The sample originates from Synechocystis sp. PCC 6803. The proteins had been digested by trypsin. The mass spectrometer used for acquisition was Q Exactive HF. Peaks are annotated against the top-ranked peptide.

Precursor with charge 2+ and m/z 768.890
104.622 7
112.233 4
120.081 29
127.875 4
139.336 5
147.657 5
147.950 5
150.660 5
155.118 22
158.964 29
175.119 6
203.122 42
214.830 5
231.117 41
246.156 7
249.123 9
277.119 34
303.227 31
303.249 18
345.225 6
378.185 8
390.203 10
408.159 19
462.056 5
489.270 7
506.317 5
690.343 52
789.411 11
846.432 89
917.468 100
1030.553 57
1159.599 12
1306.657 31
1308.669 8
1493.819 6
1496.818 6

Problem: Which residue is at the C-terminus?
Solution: Arginine [R].

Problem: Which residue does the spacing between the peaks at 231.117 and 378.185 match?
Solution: gap=147.068; residue=phenylalanine (F); residue mass=147.068

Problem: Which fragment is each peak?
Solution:
Imm-F 120.08
y1 175.12
a2 203.12
b2 231.12
y2 246.16
FE-28 internal 249.12
FE internal 277.12
y3 345.23
b3 378.19
FEL internal 390.20
MFE internal 408.16
y6 690.34
y7 789.41
y8 846.43
y9 917.47
y10 1030.55
y11 1159.60
y12 1306.66

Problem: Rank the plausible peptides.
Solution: VMFELAGVSEEVAR
Estimated probability: 99%
Not ruled out: n/a

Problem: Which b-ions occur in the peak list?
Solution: b2 and b3.

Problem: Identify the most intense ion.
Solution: m/z 917.468 is y9: the last 9 residues (AGVSEEVAR), charge 1+.

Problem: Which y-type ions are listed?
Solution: y1, y2, y3, y6, y7, y8, y9, y10, y11 and y12.